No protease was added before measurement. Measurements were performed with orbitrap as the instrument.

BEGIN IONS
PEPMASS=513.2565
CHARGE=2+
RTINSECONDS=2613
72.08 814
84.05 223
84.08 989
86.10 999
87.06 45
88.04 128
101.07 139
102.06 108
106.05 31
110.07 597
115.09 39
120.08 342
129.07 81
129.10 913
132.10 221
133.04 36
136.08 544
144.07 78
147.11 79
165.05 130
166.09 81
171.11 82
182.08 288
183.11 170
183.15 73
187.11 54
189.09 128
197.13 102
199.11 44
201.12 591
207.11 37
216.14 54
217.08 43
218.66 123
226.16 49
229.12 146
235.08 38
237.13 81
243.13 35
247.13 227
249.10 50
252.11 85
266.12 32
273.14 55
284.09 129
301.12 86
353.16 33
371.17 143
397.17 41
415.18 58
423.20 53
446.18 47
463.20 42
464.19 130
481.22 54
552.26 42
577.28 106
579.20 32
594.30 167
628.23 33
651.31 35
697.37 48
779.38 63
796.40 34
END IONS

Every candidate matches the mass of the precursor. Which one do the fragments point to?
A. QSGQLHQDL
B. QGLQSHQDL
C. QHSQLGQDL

Option C: QHSQLGQDL.

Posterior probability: 0.99
Assigned peaks: 86.10 = imm L/I | 110.07 = imm H | 247.13 = y2 | 84.05 = imm Q-17 | 132.10 = y1 | 594.30 = b5 | 229.12 = y2-18 | 101.07 = a1 | 464.19 = b4-17 | 88.04 = imm D | 577.28 = b5-17 | 301.12 = int GQD | 779.38 = b7 | 415.18 = y4-17 | 481.22 = b4 | 249.10 = b2-17 | 463.20 = b4-18 | 353.16 = b3 | 266.12 = b2